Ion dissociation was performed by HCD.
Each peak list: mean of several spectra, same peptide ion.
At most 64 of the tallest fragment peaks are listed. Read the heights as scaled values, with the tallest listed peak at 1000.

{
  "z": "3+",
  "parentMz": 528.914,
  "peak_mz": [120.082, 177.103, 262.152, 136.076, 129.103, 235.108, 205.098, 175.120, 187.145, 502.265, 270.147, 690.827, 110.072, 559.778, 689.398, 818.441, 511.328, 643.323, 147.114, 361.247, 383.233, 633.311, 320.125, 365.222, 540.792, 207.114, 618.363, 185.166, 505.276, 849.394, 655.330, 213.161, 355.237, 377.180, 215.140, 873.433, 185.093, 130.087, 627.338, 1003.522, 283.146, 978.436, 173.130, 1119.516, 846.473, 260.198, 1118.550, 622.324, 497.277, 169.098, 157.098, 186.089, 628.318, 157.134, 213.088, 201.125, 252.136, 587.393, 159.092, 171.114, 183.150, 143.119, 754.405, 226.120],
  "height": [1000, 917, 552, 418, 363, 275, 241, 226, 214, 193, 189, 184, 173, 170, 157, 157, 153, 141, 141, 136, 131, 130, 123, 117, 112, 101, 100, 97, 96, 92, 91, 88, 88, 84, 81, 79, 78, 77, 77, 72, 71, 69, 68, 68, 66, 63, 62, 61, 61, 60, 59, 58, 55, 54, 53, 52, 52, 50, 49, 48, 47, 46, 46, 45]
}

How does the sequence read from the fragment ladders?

With a charge of 3+, the precursor at m/z 528.914 amounts to 1583.720 Da as a neutral molecule.

y series from the C-terminal end, starting value H2O + H+ (19.018):
y1 175.120: +156.102 = R
y2 262.152: +87.032 = S
y3 377.180: +115.028 = D
y4 505.276: +128.096 = K
y5 618.363: +113.087 = L/I
y6 689.398: +71.035 = A
y7 818.441: +129.043 = E
y9 1003.522: +185.081 = a mass that would fit A + N, or G + Q
y10 1118.550: +115.028 = D
From the last y ion to the whole peptide (MH+): 466.18 = an open gap

b series, read from the N-terminus, starting from a proton (1.007):
b2 205.098: +204.091 = a mass that would fit F + G
b3 320.125: +115.027 = D

Given the precursor mass, the b ion at 320.125 and the y ion at 1118.550 break bonds that are 147.06 apart: F

The steps fix <gap 204.091>DFD<gap 185.081>EALKDSR, where a mass stands for residues that they leave open. Read L as L or I.

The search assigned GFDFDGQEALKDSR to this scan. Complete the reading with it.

GF accounts for the 204.091 gap (calc. 204.090).
GQ accounts for the 185.081 gap (calc. 185.080).
Total: 1583.722 Da calculated, 1583.720 Da from the precursor.

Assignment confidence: 99%
Fragment ions: 120.082 = imm F, 175.120 = y_1, 177.103 = a_2, 186.089 = internal GQ, 205.098 = b_2, 262.152 = y_2, 320.125 = b_3, 377.180 = y_3, 502.265 = y_9²⁺, 505.276 = y_4, 559.778 = y_10²⁺, 618.363 = y_5, 633.311 = y_11²⁺, 689.398 = y_6, 690.827 = y_12²⁺, 818.441 = y_7, 1003.522 = y_9, 1118.550 = y_10